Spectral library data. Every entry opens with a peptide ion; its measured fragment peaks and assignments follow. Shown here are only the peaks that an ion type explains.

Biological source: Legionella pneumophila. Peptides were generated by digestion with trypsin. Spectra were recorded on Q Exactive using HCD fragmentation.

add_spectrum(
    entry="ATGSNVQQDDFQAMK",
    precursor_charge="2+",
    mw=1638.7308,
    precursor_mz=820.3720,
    ms2=[
    (129.102, 17.7, "y1-H2O"),
    (130.086, 16.2, "y1-NH3"),
    (145.097, 21.7, "a2"),
    (147.113, 38.4, "y1"),
    (155.081, 10.6, "b2-H2O"),
    (173.092, 36.3, "b2"),
    (186.124, 14.1, "internal NV-CO"),
    (202.082, 14.1, "internal SN"),
    (212.103, 25.9, "b3-H2O"),
    (214.119, 11.6, "internal NV"),
    (259.104, 22.8, "internal GSN"),
    (278.153, 32.1, "y2"),
    (299.135, 11.1, "b4-H2O"),
    (317.145, 9.9, "b4"),
    (349.190, 50.1, "y3"),
    (358.172, 18.5, "internal GSNV"),
    (413.178, 16.8, "b5-H2O"),
    (414.162, 41.6, "b5-NH3"),
    (431.189, 18.0, "b5"),
    (477.249, 23.9, "y4"),
    (502.262, 16.9, "a6"),
    (512.246, 30.9, "b6-H2O"),
    (513.230, 27.6, "b6-NH3"),
    (530.257, 35.5, "b6"),
    (624.316, 36.7, "y5"),
    (739.345, 28.8, "y6"),
    (854.372, 62.8, "y7"),
    (964.424, 11.3, "y8-H2O"),
    (965.404, 32.6, "y8-NH3"),
    (982.430, 76.6, "y8"),
    (1092.478, 32.6, "y9-H2O"),
    (1093.463, 91.9, "y9-NH3"),
    (1110.489, 100.0, "y9"),
    (1209.557, 44.2, "y10"),
    (1323.600, 18.1, "y11"),
    (1467.652, 10.5, "y13")
]
)
Estimated confidence: confident, 99%